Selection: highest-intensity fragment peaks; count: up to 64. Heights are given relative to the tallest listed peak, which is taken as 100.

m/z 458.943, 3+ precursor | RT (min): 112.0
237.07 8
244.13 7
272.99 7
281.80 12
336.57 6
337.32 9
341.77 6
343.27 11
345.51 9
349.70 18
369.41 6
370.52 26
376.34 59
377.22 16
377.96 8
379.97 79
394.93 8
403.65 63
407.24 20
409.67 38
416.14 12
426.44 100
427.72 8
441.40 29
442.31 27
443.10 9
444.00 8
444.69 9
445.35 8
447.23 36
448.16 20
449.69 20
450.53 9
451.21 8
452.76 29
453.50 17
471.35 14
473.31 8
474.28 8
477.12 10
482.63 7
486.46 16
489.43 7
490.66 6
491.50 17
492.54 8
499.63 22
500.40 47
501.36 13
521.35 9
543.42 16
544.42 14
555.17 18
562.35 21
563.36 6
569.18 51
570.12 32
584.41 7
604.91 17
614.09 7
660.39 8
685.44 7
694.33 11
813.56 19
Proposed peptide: (+229.16)-LQVDQWK(+229.16) 99%
Modifications: a TMT 6/10/11-plex tag on the N-terminus and a TMT 6/10/11-plex tag on K7
Backbone bonds with an ion: 5 of 6
From protein: Rho GTPase-activating protein 39 (ARHGAP39, Q9C0H5)
Protein positions: 945-951
Organism: Homo sapiens
Precursor neutral mass: 1373.807 Da
Order not shown by the fragments: L1-Q2
Identified fragments: y1 = 376.34, y2 = 562.35, y4(2+) = 403.65, y5(2+) = 452.76, b2 = 471.35, b4 = 685.44, b5 = 813.56, b5(2+) = 407.24, b6(2+) = 500.40, b1 or b4(2+) = 343.27, y1 isotope = 377.22, y2 isotope = 563.36

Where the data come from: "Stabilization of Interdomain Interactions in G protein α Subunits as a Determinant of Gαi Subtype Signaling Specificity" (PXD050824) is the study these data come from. Biological source: Homo sapiens. For digestion, trypsin was used. Instrument: Orbitrap Fusion (fragmentation by CID). The fragment scans are low resolution (about ±0.5 m/z).